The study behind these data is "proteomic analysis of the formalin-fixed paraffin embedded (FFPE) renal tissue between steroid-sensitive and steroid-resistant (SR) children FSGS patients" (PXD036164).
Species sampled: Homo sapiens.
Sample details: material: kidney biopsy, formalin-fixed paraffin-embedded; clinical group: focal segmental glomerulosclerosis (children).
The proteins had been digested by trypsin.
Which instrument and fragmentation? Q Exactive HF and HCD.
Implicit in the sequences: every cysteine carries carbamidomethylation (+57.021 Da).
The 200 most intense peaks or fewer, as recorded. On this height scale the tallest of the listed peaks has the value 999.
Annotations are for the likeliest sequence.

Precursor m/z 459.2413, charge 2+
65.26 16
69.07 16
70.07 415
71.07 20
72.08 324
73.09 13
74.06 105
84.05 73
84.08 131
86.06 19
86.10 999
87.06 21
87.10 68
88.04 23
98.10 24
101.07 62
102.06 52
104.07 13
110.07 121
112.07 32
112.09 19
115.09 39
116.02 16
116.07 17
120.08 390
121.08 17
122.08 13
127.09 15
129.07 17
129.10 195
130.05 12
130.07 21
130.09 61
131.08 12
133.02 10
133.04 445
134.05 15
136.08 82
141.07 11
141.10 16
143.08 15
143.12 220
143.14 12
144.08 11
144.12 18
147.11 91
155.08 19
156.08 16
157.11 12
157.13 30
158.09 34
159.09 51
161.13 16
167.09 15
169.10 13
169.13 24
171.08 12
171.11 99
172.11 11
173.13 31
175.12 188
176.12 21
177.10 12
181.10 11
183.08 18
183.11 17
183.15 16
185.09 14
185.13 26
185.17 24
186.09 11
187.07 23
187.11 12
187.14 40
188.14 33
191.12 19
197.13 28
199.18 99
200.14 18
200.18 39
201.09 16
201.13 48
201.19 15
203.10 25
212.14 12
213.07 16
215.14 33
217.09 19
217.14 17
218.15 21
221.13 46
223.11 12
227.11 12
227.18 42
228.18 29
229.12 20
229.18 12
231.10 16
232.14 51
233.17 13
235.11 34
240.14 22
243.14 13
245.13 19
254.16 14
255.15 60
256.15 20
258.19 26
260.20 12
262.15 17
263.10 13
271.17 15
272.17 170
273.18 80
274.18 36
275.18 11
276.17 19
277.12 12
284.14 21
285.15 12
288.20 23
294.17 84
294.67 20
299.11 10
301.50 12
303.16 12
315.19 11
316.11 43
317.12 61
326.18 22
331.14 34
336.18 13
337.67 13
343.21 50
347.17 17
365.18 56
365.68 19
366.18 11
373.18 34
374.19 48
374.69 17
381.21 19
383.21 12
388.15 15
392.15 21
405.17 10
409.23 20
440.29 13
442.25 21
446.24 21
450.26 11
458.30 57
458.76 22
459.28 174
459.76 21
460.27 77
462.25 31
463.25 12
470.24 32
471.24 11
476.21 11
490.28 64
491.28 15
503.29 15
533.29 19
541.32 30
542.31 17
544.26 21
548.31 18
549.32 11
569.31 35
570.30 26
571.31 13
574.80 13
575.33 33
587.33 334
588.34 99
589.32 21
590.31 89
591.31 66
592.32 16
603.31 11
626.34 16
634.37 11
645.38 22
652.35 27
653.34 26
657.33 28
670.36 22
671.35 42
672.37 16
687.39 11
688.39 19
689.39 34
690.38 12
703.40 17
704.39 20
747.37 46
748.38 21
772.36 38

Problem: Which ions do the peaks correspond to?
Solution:
imm L/I: 86.10
imm C(cam): 133.04
imm P: 70.07
imm F: 120.08
y5: 587.33
a2: 143.12
y1: 175.12
y2: 272.17
b2: 171.11
y5 isotope: 588.34
y5++: 294.17
imm L/I isotope: 87.10
y4: 490.28
y2-NH3: 255.15
y3: 343.21
y6++: 374.19
y6: 747.37
y1-NH3: 158.09
b3: 331.14
y5-NH3: 570.30
y3-NH3: 326.18
y1 isotope: 176.12
imm P isotope: 71.07
y5++ isotope: 294.67
int(PF): 245.13
a2 isotope: 144.12
imm F isotope: 121.08
y6++ isotope: 374.69
int(AP-CO): 141.10
y4 isotope: 491.28
imm C(cam) isotope: 134.05
y5-NH3 isotope: 571.31
int(AP): 169.10
y1-H2O: 157.11

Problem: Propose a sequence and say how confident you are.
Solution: GLCPFAPR
Probability: 0.99
Next best: none
Probable co-eluting peptide: SREPVTLGAWTR, charge 3, m/z 458.25; its peaks: y2 276.17, b3 373.18, b4 470.24, b5 569.31, y5 590.31, b6 670.36, y6 703.40